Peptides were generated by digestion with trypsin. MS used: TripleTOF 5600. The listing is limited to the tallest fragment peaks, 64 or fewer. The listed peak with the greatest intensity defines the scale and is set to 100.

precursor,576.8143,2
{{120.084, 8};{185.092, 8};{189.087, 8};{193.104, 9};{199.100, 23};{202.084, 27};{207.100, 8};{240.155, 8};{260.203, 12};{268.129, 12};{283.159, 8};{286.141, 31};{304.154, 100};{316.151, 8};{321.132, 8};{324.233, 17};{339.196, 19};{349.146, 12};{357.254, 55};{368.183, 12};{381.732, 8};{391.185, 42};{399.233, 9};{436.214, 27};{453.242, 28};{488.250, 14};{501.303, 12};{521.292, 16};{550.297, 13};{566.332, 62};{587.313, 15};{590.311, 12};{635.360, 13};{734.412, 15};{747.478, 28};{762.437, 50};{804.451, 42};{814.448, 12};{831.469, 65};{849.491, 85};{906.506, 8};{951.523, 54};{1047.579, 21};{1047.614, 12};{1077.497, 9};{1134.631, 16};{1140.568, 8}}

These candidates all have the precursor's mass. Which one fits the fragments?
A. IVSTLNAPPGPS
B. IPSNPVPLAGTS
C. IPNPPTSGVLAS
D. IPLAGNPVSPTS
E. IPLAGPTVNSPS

IPLAGNPVSPTS, option D. b and y ion matches: 1 for A, 2 for B, 1 for C, 9 for D and 2 for E.

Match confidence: secure
Assigned peaks: 304.154 y3, 849.491 b9, 831.469 b9-H2O, 566.332 b6, 762.437 b8, 391.185 y4, 286.141 y3-H2O, 1047.579 b11, 324.233 b3, 587.313 y6, 185.092 int SP, 189.087 y2-H2O, 207.100 y2